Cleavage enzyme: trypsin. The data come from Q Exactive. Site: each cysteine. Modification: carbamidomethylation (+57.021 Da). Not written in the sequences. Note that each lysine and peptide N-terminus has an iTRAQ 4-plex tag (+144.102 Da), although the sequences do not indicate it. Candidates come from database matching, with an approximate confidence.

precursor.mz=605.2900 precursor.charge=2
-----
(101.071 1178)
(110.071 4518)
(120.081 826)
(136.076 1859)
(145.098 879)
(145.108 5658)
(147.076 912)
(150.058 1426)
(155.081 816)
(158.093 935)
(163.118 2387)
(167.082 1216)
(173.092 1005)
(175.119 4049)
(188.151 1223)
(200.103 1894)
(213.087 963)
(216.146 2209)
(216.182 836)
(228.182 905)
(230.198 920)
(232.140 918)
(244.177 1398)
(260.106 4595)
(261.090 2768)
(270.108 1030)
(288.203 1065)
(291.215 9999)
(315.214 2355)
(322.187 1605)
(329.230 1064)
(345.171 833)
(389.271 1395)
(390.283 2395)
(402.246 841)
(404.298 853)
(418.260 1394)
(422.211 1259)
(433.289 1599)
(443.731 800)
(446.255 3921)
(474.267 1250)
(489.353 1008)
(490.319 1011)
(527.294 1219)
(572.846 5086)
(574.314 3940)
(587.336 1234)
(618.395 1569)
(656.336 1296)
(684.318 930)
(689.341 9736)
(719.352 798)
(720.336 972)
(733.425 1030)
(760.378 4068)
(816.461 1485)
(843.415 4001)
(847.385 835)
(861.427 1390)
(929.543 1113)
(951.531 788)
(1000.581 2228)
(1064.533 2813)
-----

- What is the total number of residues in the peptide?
  Residue count: 10.

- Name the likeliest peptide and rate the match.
  VAMQDATAQM
Posterior probability: 99%
Also possible: n/a

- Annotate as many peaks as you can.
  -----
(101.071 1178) immonium Q
(110.071 4518) ?
(120.081 826) ?
(136.076 1859) ?
(145.098 879) ?
(145.108 5658) tag ion
(147.076 912) ?
(150.058 1426) y(1)+
(155.081 816) ?
(158.093 935) ?
(163.118 2387) ?
(167.082 1216) ?
(173.092 1005) ?
(175.119 4049) ?
(188.151 1223) ?
(200.103 1894) ?
(213.087 963) ?
(216.146 2209) ?
(216.182 836) a(1)+
(228.182 905) ?
(230.198 920) ?
(232.140 918) ?
(244.177 1398) b(1)+
(260.106 4595) y(2)-H2O+
(261.090 2768) y(2)-NH3+
(270.108 1030) ?
(288.203 1065) ?
(291.215 9999) ?
(315.214 2355) b(2)+
(322.187 1605) ?
(329.230 1064) ?
(345.171 833) ?
(389.271 1395) ?
(390.283 2395) ?
(402.246 841) ?
(404.298 853) ?
(418.260 1394) a(3)+
(422.211 1259) ?
(433.289 1599) ?
(443.731 800) ?
(446.255 3921) b(3)+
(474.267 1250) ?
(489.353 1008) ?
(490.319 1011) ?
(527.294 1219) ?
(572.846 5086) ?
(574.314 3940) b(4)+
(587.336 1234) ?
(618.395 1569) ?
(656.336 1296) ?
(684.318 930) ?
(689.341 9736) b(5)+
(719.352 798) ?
(720.336 972) ?
(733.425 1030) ?
(760.378 4068) b(6)+
(816.461 1485) ?
(843.415 4001) b(7)-H2O+
(847.385 835) ?
(861.427 1390) b(7)+
(929.543 1113) ?
(951.531 788) ?
(1000.581 2228) ?
(1064.533 2813) ?
-----

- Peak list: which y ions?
  y1.

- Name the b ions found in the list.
  b1, b2, b3, b4, b5, b6 and b7.

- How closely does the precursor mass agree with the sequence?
  The error is +0.3 ppm relative to the theoretical m/z of 605.2898.

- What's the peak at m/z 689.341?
  Assignment for m/z 689.341: b(5)+, i.e. the first 5 residues (VAMQD), charge 1+.